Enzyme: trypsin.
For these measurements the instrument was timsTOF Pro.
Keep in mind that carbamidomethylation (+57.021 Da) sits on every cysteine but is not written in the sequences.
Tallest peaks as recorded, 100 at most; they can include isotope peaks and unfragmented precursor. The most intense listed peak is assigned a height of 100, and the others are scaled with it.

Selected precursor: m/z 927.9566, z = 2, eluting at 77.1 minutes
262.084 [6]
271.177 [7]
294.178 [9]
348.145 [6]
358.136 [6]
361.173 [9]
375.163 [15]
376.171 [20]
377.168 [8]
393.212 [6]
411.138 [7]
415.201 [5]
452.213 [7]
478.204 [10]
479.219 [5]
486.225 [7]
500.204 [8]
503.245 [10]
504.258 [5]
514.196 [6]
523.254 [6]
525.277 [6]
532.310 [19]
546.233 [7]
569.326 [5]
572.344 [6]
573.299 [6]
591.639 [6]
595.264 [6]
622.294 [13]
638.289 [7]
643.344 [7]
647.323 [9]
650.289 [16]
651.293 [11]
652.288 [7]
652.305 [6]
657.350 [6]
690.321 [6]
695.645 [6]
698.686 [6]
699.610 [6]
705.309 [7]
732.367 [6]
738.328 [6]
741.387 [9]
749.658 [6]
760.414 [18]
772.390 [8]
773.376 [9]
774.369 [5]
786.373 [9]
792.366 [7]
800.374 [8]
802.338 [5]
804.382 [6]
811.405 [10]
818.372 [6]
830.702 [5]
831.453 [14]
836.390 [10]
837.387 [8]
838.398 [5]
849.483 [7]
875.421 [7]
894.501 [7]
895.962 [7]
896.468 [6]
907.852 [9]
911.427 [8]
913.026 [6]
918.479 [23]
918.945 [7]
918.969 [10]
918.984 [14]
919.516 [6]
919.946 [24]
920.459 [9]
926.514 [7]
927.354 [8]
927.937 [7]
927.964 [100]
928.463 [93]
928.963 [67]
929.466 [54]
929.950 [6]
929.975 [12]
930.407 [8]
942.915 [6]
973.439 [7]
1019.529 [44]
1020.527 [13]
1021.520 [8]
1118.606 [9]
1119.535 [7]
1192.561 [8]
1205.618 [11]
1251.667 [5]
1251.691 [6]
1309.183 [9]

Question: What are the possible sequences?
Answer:
  M[+15.9949]NLFQSVTSALDNSLAK (0.99)

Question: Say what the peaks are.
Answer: 532.310 [y5]; 647.323 [y6]; 760.414 [y7]; 831.453 [y8]; 918.479 [y9]; 1019.529 [y10]; 1118.606 [y11]; 1205.618 [y12]; 262.084 [b2]; 375.163 [b3]; 650.289 [b5]; 836.390 [b7]; 732.367 [y14-NH3^2]; 358.136 [b3-NH3]; 772.390 [b7-CH4SO]; 818.372 [b7-H2O]; 622.294 [a5]; 895.962 [precursor-CH4SO^2]; 918.969 [precursor-H2O^2]; 927.964 [precursor^2]; 651.293 [b5 iso1]; 837.387 [b7 iso1]; 896.468 [precursor-CH4SO^2 iso1]; 928.463 [precursor^2 iso1]; 928.963 [precursor^2 iso2]; 929.466 [precursor^2 iso3]; 1020.527 [y10 iso1]

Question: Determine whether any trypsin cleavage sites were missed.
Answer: No site was missed.